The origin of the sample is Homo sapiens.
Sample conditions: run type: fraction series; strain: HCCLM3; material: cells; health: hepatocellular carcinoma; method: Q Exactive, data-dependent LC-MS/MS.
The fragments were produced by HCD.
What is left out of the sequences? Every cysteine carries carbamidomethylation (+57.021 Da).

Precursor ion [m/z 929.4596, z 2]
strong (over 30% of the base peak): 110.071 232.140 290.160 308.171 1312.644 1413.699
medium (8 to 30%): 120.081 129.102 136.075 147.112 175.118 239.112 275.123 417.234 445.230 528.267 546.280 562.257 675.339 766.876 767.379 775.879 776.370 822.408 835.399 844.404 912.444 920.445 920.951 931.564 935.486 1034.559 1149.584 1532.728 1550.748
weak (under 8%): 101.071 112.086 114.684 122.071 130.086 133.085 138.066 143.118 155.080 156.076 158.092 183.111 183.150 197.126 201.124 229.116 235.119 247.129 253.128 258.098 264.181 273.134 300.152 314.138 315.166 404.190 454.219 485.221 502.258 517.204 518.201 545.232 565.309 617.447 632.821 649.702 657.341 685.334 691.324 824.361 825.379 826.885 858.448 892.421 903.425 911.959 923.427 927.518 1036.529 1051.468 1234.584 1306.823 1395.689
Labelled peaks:
- imm(H), 110.071
- imm(R-NH3), 112.086
- imm(F), 120.081
- imm(Y), 136.075
- a2, 143.118
- y1-NH3, 158.092
- y1, 175.118
- y2, 232.140
- int(HT), 239.112
- int(HH-CO), 247.129
- int(HH), 275.123
- b3-H2O, 290.160
- b3, 308.171
- y4, 404.190
- a4, 417.234
- b4, 445.230
- int(HTYD), 517.204
- b5-H2O, 528.267
- y6-NH3, 545.232
- b5, 546.280
- y6, 562.257
- y7, 675.339
- b6-H2O, 691.324
- y14-H2O++, 766.876
- y14-NH3++, 767.379
- y14++, 775.879
- y8, 822.408
- b7, 824.361
- y15-H2O++, 835.399
- y15++, 844.404
- precursor-H2O++, 920.445
- precursor-NH3++, 920.951
- b8, 923.427
- y9, 935.486
- y10, 1034.559
- b9, 1036.529
- y11, 1149.584
- y12, 1312.644
- y13-H2O, 1395.689
- y13, 1413.699
- y14-H2O, 1532.728
- y14, 1550.748
Assignment: GLHHTYDVLFLGTGDGR
Assignment confidence: confident, 99%
Next best: none
PTMs: none; Elemental formula: C83H124N24O25; Calculated mass: 1856.9169 Da; Precursor mass error: -6.6 ppm; Explained intensity: 80%; Source protein: Semaphorin-4B (SEMA4B, Q9NPR2); Position in protein: 456-472; Residues the ladder does not order: G1-L2, G12-T13, G14-D15